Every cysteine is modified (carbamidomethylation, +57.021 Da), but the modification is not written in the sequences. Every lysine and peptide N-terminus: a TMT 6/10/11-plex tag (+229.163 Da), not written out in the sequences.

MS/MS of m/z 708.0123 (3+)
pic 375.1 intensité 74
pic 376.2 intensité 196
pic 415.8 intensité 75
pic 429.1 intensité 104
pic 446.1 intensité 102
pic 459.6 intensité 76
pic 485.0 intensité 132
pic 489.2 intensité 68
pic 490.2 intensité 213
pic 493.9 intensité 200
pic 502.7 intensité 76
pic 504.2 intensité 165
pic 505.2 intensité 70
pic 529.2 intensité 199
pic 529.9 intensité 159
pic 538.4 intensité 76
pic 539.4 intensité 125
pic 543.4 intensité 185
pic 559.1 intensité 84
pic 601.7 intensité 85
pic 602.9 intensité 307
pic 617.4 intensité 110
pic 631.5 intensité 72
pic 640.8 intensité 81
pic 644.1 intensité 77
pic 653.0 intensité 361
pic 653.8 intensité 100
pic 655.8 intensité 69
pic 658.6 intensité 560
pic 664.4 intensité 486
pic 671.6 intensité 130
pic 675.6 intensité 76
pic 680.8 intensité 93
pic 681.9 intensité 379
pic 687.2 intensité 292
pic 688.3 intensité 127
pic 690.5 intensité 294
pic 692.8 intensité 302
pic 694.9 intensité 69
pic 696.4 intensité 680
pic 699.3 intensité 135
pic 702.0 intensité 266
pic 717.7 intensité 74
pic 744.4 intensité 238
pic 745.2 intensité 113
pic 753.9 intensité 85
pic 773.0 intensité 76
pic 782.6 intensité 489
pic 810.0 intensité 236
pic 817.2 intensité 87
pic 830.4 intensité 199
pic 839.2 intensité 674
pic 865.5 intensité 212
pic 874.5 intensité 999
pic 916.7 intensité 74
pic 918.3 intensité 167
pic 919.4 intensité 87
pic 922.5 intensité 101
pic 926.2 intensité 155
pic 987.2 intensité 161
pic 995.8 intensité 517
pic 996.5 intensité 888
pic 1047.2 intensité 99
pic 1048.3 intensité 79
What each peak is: y3 375.1 | y4-17 429.1 | y4 446.1 | b9^2 538.4 | b3 543.4 | b10^2 602.9 | b4 658.6 | prec-18^3 702.0 | b12^2 717.7 | b13^2 782.6 | y7 817.2 | b6 830.4 | b14^2 839.2 | b15-18^2 865.5 | b15^2 874.5 | y8 918.3 | y8 M+1 919.4 | b16-18^2 922.5 | b17^2 995.8 | y9 1047.2 | y9 M+1 1048.3
Best candidate: ITVN[Deamidated]GDSSAETEELANEI, 90%
Modified residues: deamidation on N4 | Formula: C85[13C]4H145N20[15N]O38 | Cleavages seen: 11 of 17 | Protein's organism: Mus musculus | Precursor neutral mass: 2121.015 Da

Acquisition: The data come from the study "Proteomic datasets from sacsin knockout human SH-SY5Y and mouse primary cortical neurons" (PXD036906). Sampled organism(s): Mus musculus. Enzyme: trypsin. Which fragmentation method? CID. Fragments were measured at unit resolution, so match them within 0.5 m/z.